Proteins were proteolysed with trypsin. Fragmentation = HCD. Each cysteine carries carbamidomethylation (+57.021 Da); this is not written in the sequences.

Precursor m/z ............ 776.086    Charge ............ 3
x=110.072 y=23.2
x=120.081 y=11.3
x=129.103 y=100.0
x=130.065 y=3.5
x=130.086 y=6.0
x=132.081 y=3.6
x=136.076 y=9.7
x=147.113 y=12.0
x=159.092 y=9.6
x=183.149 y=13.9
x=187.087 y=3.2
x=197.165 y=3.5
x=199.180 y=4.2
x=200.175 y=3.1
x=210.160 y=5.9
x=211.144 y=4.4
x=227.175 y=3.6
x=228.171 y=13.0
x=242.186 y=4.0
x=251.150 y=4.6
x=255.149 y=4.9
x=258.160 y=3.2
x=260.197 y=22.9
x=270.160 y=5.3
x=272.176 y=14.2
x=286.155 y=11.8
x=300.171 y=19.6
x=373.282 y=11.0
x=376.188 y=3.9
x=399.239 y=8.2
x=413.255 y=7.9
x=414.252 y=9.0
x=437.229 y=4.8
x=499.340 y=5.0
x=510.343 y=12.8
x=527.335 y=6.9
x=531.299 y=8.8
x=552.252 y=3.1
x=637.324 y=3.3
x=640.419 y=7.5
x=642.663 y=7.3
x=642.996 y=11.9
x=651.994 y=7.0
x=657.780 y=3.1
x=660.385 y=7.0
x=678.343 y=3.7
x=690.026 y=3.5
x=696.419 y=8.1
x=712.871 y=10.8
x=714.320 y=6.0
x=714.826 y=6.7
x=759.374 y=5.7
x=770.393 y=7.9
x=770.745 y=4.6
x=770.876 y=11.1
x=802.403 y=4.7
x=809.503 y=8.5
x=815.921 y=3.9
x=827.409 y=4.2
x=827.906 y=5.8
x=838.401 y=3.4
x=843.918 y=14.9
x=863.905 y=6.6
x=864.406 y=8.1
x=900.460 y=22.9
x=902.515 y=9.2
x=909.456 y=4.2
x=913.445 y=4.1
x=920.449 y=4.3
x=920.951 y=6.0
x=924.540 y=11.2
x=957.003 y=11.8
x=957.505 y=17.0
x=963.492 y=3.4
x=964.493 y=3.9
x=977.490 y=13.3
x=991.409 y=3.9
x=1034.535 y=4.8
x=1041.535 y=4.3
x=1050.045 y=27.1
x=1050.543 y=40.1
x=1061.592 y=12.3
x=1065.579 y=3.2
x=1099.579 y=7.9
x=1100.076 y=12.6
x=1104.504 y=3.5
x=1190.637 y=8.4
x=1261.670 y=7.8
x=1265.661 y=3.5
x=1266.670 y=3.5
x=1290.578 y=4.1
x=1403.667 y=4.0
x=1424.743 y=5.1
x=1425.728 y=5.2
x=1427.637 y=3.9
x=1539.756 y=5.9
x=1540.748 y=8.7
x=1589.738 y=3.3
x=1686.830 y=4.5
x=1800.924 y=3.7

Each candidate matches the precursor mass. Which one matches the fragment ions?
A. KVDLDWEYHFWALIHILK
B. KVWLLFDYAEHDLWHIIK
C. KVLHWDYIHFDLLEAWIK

B
Match counts for b and y ions: 9 for A, 31 for B and 5 for C.

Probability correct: 99%
Identified fragments: y1+ (147.113); y2+ (260.197); y3+ (373.282); y4+ (510.343); y5+ (696.419); y6+ (809.503); y7+ (924.540); y8+ (1061.592); y8++ (531.299); y9+ (1190.637); y10+ (1261.670); y11+ (1424.743); y11++ (712.871); y12+ (1539.756); y12++ (770.393); y13+ (1686.830); y13++ (843.918); y14++ (900.460); y15++ (957.003); y16++ (1050.045); y17++ (1099.579); b2+ (228.171); b3+ (414.252); b4+ (527.335); b5+ (640.419); b7+ (902.515); b8+ (1065.579); b10+ (1265.661); b12++ (759.374); b13++ (815.921); b15++ (977.490); y1-H2O+ (129.103); y1-NH3+ (130.086); y2-H2O+ (242.186); y16-NH3++ (1041.535); b2-H2O+ (210.160); b2-NH3+ (211.144); a2+ (200.175); a4+ (499.340); internal LL-CO (199.180); internal LL (227.175); internal HI (251.150); internal VW-CO (258.160); internal WL-CO (272.176); internal VW (286.155); internal WL (300.171); internal LFD (376.188); internal VWL (399.239); internal WLL (413.255); internal LWH (437.229); Imm-H (110.072); Imm-F (120.081); Imm-Y (136.076); Imm-W (159.092); y15++ M+1 (957.505); y16++ M+1 (1050.543); y17++ M+1 (1100.076); b10+ M+1 (1266.670); y12+ M+1 (1540.748)